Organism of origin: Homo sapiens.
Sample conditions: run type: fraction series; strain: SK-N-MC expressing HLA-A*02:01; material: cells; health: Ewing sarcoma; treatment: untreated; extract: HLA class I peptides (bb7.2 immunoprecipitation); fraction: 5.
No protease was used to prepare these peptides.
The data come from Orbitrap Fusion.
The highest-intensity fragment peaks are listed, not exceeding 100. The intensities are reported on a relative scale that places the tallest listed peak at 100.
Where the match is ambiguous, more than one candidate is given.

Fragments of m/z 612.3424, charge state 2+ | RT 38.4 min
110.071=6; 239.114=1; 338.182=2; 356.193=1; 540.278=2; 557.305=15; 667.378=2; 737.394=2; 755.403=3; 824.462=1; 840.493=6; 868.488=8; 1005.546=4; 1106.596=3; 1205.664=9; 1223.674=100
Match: RIATDPTIHTV, confident
Modifications: none | Calculated monoisotopic mass: 1222.6670 Da | Matched intensity: 93% | Measured neutral mass: 1222.670 Da | Residues whose order the peaks leave open: R1-D5, P6-T7
Peak annotations: y3 (356.193) | y6 (667.378) | b5 (557.305) | b7 (755.403) | b8 (868.488) | b9 (1005.546) | b10 (1106.596) | y3-H2O (338.182) | b5-NH3 (540.278) | b7-H2O (737.394) | a8 (840.493) | precursor (1223.674) | imm H (110.071)